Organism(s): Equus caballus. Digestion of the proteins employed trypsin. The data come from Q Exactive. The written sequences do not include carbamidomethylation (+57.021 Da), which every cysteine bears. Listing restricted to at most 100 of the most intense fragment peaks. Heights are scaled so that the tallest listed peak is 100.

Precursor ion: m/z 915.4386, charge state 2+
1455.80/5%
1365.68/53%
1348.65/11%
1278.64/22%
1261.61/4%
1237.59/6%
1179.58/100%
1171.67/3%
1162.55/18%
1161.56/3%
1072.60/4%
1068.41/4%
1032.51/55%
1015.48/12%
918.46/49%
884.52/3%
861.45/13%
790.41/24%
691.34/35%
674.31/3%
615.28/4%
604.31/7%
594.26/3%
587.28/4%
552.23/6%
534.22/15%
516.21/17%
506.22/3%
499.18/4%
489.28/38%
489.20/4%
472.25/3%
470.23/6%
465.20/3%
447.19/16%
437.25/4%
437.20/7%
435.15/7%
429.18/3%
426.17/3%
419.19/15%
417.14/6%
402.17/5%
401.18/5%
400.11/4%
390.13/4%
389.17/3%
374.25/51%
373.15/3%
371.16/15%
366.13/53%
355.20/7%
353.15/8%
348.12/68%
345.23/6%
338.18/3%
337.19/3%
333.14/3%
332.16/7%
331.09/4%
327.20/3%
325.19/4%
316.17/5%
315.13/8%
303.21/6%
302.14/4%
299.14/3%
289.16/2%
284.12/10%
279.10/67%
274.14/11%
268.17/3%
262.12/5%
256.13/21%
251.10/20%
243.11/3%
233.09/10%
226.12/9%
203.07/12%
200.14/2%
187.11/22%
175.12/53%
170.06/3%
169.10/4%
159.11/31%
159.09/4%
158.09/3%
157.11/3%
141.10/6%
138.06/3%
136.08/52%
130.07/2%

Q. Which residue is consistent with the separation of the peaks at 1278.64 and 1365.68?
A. The difference is 87.04, which corresponds to serine (S), residue mass 87.03.

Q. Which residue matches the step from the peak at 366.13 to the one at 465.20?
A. With a residue mass of 99.07, valine (V) matches the gap of 99.07.

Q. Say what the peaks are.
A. 175.12 -> y1 +R; 303.21 -> y2 +K; 374.25 -> y3 +A; 489.28 -> y4 +D; 604.31 -> y5 +D; 691.34 -> y6 +S; 790.41 -> y7 +V; 861.45 -> y8 +A; 918.46 -> y9 +G; 1032.51 -> y10 +N; 1179.58 -> y11 +F; 1278.64 -> y12 +V; 1365.68 -> y13 +S; 279.10 -> b2 +YD; 366.13 -> b3 +S; 465.20 -> b4 +V; 552.23 -> b5 +S; 157.11 -> y1-H2O; 158.09 -> y1-NH3; 472.25 -> y4-NH3; 587.28 -> y5-NH3; 674.31 -> y6-NH3; 1015.48 -> y10-NH3; 1161.56 -> y11-H2O; 1162.55 -> y11-NH3; 1261.61 -> y12-NH3; 1348.65 -> y13-NH3; 348.12 -> b3-H2O; 447.19 -> b4-H2O; 534.22 -> b5-H2O; 251.10 -> a2; 437.20 -> a4; 159.11 -> int SV-CO; 169.10 -> int SV-H2O; 187.11 -> int SV; 200.14 -> int AK; 203.07 -> int DS; 243.11 -> int NGA; 256.13 -> int SVS-H2O; 262.12 -> int FN; 274.14 -> int SVS; 284.12 -> int DSV-H2O; 302.14 -> int DSV; 389.17 -> int DSVS; 136.08 -> immonium Y

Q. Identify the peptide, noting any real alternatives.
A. YDSVSVFNGAVSDDAKR (99%)

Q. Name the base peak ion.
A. The signal at m/z 1179.58 corresponds to y11, namely the last 11 residues (FNGAVSDDAKR), charge 1+.

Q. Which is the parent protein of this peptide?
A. Procollagen C-endopeptidase enhancer (PCOLCE, F6WZ69), residues 251 to 267.

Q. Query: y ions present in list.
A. y1, y2, y3, y4, y5, y6, y7, y8, y9, y10, y11, y12 and y13.